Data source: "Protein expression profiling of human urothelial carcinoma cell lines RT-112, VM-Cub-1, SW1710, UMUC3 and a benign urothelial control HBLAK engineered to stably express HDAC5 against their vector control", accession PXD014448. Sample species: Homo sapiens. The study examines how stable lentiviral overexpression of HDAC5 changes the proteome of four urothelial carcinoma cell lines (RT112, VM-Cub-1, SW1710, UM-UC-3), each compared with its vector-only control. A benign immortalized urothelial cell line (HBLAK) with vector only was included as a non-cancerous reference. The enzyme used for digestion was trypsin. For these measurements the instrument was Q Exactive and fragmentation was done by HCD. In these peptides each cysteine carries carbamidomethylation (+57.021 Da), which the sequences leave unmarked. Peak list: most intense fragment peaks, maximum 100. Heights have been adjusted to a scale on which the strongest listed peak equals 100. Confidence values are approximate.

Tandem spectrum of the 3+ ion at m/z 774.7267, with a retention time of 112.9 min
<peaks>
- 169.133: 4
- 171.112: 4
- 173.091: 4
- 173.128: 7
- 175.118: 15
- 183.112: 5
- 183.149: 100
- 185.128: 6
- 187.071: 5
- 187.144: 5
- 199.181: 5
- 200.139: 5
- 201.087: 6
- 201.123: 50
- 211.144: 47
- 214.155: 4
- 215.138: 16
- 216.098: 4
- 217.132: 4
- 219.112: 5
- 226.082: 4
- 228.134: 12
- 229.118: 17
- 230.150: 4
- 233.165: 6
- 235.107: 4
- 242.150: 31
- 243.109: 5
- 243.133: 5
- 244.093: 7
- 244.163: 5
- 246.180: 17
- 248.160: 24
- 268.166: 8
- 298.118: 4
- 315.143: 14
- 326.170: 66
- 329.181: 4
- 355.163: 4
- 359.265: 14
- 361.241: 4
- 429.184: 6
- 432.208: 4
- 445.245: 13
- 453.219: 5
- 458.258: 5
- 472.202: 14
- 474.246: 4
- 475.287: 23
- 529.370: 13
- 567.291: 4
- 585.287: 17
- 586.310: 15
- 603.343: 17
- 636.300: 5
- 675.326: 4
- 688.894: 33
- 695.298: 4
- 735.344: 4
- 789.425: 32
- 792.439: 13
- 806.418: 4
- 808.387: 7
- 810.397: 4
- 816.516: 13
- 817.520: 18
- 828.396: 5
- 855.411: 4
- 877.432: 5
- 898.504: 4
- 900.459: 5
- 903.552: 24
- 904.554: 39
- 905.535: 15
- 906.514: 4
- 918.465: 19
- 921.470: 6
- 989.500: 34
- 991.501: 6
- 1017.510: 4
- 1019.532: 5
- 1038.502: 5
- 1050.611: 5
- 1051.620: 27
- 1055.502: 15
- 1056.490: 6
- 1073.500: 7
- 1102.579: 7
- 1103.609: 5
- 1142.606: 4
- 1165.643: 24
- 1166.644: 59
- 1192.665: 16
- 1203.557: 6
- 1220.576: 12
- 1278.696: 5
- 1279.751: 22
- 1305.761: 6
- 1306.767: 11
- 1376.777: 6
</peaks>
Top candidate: DIENLKDASSFLAEWQNITK
Estimated confidence: almost certain
Mods: none; Precursor mass error: +1.9 ppm; Intensity explained: 28%; Backbone bonds with an ion: 13 of 19; Protein's organism: Homo sapiens; Neutral mass: 2321.158 Da
Peak labels: a(2) (201.123), b(2) (229.118), y(2)-18 (230.150), y(2) (248.160), internal-NIT (329.181), y(3) (361.241), internal-WQN (429.184), y(4)-17 (458.258), b(4) (472.202), y(4) (475.287), b(5) (585.287), y(5)-17 (586.310), y(5) (603.343), y(6) (789.425), b(7)-18 (810.397), b(7) (828.396), y(7)-18 (900.459), y(7) (918.465), y(8) (989.500), b(10)-18 (1055.502), b(10)-17 (1056.490), b(10) (1073.500), y(9) (1102.579), b(11)-17 (1203.557), b(11) (1220.576)